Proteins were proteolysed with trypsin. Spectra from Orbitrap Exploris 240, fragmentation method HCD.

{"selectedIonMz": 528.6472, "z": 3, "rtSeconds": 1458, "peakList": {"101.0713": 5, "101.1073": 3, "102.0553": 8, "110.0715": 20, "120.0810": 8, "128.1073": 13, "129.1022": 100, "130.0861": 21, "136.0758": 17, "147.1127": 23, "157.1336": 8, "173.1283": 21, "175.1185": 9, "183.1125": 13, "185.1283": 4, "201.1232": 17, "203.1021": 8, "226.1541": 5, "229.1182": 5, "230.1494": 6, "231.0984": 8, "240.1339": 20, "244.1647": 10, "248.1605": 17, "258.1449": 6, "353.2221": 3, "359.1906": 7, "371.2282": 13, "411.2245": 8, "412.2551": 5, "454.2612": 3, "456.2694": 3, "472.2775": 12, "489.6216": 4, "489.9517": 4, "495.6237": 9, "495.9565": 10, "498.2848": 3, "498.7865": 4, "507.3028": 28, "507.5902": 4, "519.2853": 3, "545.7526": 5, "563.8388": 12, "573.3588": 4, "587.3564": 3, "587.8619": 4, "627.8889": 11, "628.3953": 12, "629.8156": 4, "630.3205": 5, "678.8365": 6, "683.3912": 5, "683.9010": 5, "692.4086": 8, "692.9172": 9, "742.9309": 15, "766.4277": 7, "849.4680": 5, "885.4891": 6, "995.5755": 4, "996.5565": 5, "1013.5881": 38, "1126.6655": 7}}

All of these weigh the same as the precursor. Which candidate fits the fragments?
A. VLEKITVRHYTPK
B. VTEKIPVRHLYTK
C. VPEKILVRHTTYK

B. Match counts for b and y ions: 3 for A, 12 for B and 5 for C.

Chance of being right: 99%
What each peak is: 147.1127 = y1 | 248.1605 = y2 | 411.2245 = y3 | 1013.5881 = y8 | 507.3028 = y8++ | 1126.6655 = y9 | 563.8388 = y9++ | 627.8889 = y10++ | 692.4086 = y11++ | 742.9309 = y12++ | 495.6237 = y12+++ | 201.1232 = b2 | 587.3564 = b10++ | 129.1022 = y1-H2O | 130.0861 = y1-NH3 | 230.1494 = y2-H2O | 995.5755 = y8-H2O | 996.5565 = y8-NH3 | 498.7865 = y8-NH3++ | 683.9010 = y11-NH3++ | 183.1125 = b2-H2O | 173.1283 = a2 | 203.1021 = internal-TE-CO | 231.0984 = internal-TE | 240.1339 = internal-EK-H2O | 258.1449 = internal-EK | 359.1906 = internal-TEK | 371.2282 = internal-EKI | 472.2775 = internal-TEKI | 101.1073 = Imm-K | 102.0553 = Imm-E | 110.0715 = Imm-H | 136.0758 = Imm-Y | 495.9565 = y12+++ isotope | 587.8619 = b10++ isotope | 628.3953 = y10++ isotope